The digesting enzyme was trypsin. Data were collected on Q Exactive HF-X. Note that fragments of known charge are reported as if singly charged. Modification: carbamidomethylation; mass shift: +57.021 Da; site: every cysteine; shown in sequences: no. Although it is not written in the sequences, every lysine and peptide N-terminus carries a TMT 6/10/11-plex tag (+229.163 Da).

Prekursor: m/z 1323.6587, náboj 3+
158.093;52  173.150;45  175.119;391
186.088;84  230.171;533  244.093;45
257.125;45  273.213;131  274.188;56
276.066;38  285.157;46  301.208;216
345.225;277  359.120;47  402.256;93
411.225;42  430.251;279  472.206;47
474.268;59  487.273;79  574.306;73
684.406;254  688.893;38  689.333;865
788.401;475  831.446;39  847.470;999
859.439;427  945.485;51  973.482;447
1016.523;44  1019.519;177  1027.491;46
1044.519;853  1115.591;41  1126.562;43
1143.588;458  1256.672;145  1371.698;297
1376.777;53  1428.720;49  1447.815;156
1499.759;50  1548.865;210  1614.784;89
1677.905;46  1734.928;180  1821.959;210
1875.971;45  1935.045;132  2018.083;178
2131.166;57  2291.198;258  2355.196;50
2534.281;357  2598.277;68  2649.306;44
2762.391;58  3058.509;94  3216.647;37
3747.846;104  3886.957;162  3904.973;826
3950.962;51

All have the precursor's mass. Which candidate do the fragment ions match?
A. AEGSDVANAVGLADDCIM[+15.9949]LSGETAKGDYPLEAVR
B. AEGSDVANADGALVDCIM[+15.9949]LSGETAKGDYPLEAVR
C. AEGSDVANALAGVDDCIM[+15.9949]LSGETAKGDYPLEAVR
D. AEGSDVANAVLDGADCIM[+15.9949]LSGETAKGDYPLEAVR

D; AEGSDVANAVLDGADCIM[+15.9949]LSGETAKGDYPLEAVR.

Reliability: 99%
Fragment annotation: y1 (175.119), y2 (274.188), y3 (345.225), y4 (474.268), y6 (684.406), y7 (847.470), y9 (1019.519), y10 (1376.777), y10++ (688.893), y11 (1447.815), y12 (1548.865), y13 (1677.905), y14 (1734.928), y15 (1821.959), y16 (1935.045), y19 (2355.196), y22 (2598.277), b1 (301.208), b2 (430.251), b3 (487.273), b4 (574.306), b5 (689.333), b6 (788.401), b7 (859.439), b8 (973.482), b9 (1044.519), b10 (1143.588), b11 (1256.672), b12 (1371.698), b13 (1428.720), b14 (1499.759), b15 (1614.784), y1-NH3 (158.093), y17-CH4SO (2018.083), y18-CH4SO (2131.166), y19-CH4SO (2291.198), y22-CH4SO (2534.281), y23-CH4SO (2649.306), y24-CH4SO (2762.391), y29-CH4SO (3216.647), b9-NH3 (1027.491), b10-NH3 (1126.562), b27-CH4SO (3058.509), a1 (273.213), a2 (402.256), a7 (831.446), a8 (945.485), a9 (1016.523), a10 (1115.591), internal AN (186.088), internal DGA (244.093), internal ANA (257.125), internal DC (276.066), internal VAN (285.157), internal DGAD (359.120), internal PLEA (411.225), intact tag (230.171)